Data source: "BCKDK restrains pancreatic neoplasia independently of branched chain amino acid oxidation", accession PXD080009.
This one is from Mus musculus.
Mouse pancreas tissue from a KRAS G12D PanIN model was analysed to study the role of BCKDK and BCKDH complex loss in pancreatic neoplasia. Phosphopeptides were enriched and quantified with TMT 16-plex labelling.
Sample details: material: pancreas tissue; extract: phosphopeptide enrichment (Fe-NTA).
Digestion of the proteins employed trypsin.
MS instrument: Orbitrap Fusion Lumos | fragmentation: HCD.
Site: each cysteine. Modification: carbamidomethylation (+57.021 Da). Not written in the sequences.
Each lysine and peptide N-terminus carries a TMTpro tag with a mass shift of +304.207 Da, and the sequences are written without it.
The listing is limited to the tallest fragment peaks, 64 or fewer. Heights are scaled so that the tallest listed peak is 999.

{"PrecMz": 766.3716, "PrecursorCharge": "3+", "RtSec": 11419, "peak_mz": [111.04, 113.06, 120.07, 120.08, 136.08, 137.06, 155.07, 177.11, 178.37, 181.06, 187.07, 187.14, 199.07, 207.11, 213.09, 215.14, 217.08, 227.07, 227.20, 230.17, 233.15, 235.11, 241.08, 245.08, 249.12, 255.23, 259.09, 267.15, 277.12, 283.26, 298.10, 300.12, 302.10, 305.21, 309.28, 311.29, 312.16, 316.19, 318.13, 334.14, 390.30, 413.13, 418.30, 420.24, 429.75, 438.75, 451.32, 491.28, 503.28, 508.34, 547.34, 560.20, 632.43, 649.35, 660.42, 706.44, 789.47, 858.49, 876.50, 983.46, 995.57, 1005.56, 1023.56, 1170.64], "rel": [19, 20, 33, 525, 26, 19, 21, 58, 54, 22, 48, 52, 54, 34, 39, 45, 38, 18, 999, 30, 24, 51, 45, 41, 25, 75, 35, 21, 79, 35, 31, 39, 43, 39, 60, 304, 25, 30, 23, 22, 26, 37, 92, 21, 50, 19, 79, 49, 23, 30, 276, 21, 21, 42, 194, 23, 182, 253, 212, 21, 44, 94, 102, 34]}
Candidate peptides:
* IEIESFFEGEDFSETLT | 99%
Calculated monoisotopic mass: 2296.0959 Da; Bonds covered: 9 of 16; Source protein: Endoplasmic reticulum chaperone BiP (Hspa5, P20029); Position in protein: 308-324; Order taken from the database: E8-T15
Matched peaks: {"120.07": "y(1)", "120.08": "immonium F", "187.07": "internal EG", "199.07": "internal ES-H2O", "207.11": "internal SF-CO", "215.14": "y(2)-H2O", "217.08": "internal ES", "227.07": "internal ED-H2O", "233.15": "y(2)", "235.11": "internal SF", "245.08": "internal ED", "249.12": "internal FE-CO", "277.12": "internal FE", "300.12": "internal SET-H2O", "302.10": "internal GED", "305.21": "whole tag", "316.19": "y(3)-H2O", "318.13": "internal SET", "334.14": "internal FEG", "390.30": "a(1)", "418.30": "b(1)", "547.34": "b(2)", "632.43": "a(3)", "660.42": "b(3)", "789.47": "b(4)", "858.49": "b(5)-H2O", "876.50": "b(5)", "995.57": "a(6)", "1005.56": "b(6)-H2O", "1023.56": "b(6)", "1170.64": "b(7)"}